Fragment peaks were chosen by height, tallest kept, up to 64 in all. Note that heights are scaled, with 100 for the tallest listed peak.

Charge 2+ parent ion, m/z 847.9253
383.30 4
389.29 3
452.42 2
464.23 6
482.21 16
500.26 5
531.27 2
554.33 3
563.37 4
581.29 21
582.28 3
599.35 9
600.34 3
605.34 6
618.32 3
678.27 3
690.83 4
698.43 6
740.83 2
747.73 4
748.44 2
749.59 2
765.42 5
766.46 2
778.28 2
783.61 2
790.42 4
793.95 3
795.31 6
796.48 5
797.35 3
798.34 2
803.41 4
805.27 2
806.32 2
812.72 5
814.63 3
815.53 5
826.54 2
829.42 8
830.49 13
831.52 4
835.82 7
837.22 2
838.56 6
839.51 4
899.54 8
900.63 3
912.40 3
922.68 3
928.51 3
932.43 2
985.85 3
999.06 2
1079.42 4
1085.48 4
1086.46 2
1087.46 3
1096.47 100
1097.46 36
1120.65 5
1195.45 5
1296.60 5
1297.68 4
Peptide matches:
1. EAVVTVPAYFNNSQR	high
Formula: C75H115N21O24
Precursor mass error: -3.7 ppm
Intensity explained: 53%
Backbone bonds with an ion: 6 of 14
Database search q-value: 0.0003
Organism: Magallana gigas
Observed mass: 1693.836 Da
Order taken from the database: E1-V4, P7-A8, N11-R15
Annotated peaks: 482.21 b5-H2O, 500.26 b5, 581.29 b6-H2O, 582.28 b6-H2O isotope, 599.35 b6, 618.32 y5, 678.27 b7-H2O, 765.42 y6, 766.46 y6 isotope, 912.40 b9-H2O, 928.51 y7, 1096.47 y9, 1097.46 y9 isotope, 1296.60 y11, 1297.68 y11 isotope

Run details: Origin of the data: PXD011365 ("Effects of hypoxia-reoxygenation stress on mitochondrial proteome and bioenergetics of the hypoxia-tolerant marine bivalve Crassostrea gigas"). Organism of origin: Magallana gigas. Sample conditions: material: gill mitochondria; extract: phosphoprotein-enriched mitochondrial proteins. The digestion used trypsin. Fragment tolerance: 0.5 m/z.